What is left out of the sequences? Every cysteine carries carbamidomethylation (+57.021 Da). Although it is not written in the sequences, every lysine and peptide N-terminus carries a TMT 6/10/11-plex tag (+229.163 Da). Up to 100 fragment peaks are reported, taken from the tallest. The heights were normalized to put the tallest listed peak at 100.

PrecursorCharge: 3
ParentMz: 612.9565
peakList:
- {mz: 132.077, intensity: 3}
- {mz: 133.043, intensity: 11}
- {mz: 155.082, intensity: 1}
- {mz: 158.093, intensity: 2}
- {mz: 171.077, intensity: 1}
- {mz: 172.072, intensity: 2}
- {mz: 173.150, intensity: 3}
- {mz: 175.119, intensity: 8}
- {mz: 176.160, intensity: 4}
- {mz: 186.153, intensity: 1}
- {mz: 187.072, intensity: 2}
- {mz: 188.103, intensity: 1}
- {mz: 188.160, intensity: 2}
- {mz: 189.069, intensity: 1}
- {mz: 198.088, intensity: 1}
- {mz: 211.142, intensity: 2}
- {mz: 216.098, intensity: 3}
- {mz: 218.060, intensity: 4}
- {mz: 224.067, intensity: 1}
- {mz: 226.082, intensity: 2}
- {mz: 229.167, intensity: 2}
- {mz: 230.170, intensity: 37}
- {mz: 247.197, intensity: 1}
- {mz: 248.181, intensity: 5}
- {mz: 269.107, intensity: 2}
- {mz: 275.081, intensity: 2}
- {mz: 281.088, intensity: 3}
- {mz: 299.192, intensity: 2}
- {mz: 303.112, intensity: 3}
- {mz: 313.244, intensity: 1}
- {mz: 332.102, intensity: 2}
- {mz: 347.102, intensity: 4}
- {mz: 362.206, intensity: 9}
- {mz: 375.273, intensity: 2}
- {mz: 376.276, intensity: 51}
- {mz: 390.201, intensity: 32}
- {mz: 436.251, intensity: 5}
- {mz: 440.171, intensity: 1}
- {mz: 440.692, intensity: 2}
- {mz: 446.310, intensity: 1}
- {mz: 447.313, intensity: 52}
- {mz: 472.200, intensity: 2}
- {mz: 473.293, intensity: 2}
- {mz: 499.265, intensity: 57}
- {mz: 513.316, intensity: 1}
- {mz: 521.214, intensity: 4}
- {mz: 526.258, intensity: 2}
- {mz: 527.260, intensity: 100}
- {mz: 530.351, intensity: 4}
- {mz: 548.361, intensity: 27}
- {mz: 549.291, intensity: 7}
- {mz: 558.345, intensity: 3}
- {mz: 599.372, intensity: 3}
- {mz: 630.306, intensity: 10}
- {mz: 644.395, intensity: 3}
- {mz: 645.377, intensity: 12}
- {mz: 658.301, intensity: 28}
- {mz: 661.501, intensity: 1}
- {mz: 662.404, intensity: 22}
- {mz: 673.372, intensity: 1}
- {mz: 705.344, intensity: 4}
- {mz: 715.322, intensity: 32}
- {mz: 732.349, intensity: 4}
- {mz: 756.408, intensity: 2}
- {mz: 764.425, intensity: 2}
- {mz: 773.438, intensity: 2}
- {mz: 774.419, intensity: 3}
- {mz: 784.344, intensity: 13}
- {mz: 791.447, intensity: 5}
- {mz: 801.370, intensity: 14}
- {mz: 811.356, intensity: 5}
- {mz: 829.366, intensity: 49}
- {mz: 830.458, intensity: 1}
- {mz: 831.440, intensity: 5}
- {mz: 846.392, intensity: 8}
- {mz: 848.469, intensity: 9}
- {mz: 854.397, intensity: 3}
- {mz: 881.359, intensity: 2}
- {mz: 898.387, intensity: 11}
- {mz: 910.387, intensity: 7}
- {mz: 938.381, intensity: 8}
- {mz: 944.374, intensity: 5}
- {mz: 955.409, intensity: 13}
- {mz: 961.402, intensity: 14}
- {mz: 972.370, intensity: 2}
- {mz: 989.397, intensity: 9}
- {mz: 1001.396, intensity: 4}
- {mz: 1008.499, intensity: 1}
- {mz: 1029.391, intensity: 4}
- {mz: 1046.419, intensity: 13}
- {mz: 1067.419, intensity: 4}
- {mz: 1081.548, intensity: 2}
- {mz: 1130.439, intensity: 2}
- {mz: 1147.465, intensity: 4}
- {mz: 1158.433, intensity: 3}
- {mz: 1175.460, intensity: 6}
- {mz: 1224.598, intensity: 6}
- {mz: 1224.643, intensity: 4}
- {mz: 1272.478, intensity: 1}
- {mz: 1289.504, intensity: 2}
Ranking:
1. CHMGNCGENTAK - 99%
Formula: C67[13C]8H123N21[15N]2O24S3 | Monoisotopic mass: 1835.8483 Da | Precursor mass error: -0.3 ppm | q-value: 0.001
Marked peaks:
133.043 → immonium C(cam)
172.072 → int(GN)
187.072 → int(GE)
188.103 → int(NT-CO)
189.069 → int(MG)
198.088 → int(NT-H2O)
216.098 → int(NT)
218.060 → int(CG)
230.170 → cleaved tag
269.107 → int(HM)
275.081 → int(NC)
303.112 → int(MGN)
332.102 → int(GNC)
347.102 → int(CGE)
362.206 → a1
376.276 → y1
390.201 → b1
440.171 → int(HMGN)
447.313 → y2
499.265 → a2
527.260 → b2
530.351 → y3-H2O
548.361 → y3
630.306 → a3
644.395 → y4-H2O
645.377 → y4-NH3
658.301 → b3
662.404 → y4
715.322 → b4
773.438 → y5-H2O
774.419 → y5-NH3
791.447 → y5
801.370 → a5
811.356 → b5-H2O
829.366 → b5
830.458 → y6-H2O
831.440 → y6-NH3
848.469 → y6
961.402 → a6
972.370 → b6-NH3
989.397 → b6
1008.499 → y7
1029.391 → b7-NH3
1046.419 → b7
1147.465 → a8
1158.433 → b8-NH3
1175.460 → b8
1272.478 → b9-NH3
1289.504 → b9

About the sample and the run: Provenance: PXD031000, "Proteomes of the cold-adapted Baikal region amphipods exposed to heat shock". Conditions of this sample: organism: Eulimnogammarus cyaneus; material: whole body; mixed conditions: heat shock (24.6 °C, 24 h), control 6 °C before and after exposition, pooled reference. The protein sample was treated with trypsin for digestion. The spectra were recorded on Q Exactive. Multiply charged fragments may be listed at their singly charged m/z, since the data were charge-deconvoluted.